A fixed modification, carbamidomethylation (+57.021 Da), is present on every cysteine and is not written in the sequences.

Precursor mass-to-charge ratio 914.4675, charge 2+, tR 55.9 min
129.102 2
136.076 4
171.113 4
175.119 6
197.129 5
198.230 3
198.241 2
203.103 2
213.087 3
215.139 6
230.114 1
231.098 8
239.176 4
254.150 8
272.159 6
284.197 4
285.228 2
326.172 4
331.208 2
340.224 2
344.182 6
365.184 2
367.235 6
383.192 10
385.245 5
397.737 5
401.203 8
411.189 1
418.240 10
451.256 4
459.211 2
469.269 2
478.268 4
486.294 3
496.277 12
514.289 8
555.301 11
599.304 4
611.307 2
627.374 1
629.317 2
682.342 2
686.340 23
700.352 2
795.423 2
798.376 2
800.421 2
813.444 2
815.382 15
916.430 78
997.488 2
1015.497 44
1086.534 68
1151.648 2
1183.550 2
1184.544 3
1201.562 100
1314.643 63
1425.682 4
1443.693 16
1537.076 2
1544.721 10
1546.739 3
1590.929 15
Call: LGLTELDAVTEMHSGVR
Confidence: very high, 99%
Theoretical neutral mass: 1826.9196 Da; Mass error: +0.4 ppm; Matched intensity: 87%; Bonds covered: 14 of 16; Observed mass: 1826.920 Da; Residues the ladder does not order: L1-G2, G15-V16
Annotated peaks:
| m/z | ion |
|---|---|
| 171.113 | b2 |
| 175.119 | y1 |
| 197.129 | int(LT-H2O) |
| 203.103 | int(TE-CO) |
| 213.087 | int(TE-H2O) |
| 215.139 | int(LT) |
| 231.098 | int(TE) |
| 254.150 | int(GLT-H2O) |
| 272.159 | int(GLT) |
| 284.197 | b3 |
| 326.172 | int(LTE-H2O) |
| 331.208 | y3 |
| 344.182 | int(LTE) |
| 367.235 | b4-H2O |
| 385.245 | b4 |
| 401.203 | int(GLTE) |
| 418.240 | y4 |
| 459.211 | int(TELD) |
| 486.294 | a5 |
| 496.277 | b5-H2O |
| 514.289 | b5 |
| 555.301 | y5 |
| 627.374 | b6 |
| 686.340 | y6 |
| 795.423 | b8-H2O |
| 813.444 | b8 |
| 815.382 | y7 |
| 916.430 | y8 |
| 997.488 | y9-H2O |
| 1015.497 | y9 |
| 1086.534 | y10 |
| 1183.550 | y11-H2O |
| 1184.544 | y11-NH3 |
| 1201.562 | y11 |
| 1314.643 | y12 |
| 1425.682 | y13-H2O |
| 1443.693 | y13 |
| 1544.721 | y14 |

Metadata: Species of origin: Schistosoma mansoni. Recorded for this sample: material: esophageal fragment; time: adult, 45 days after mouse infection. Protein digestion was performed with trypsin.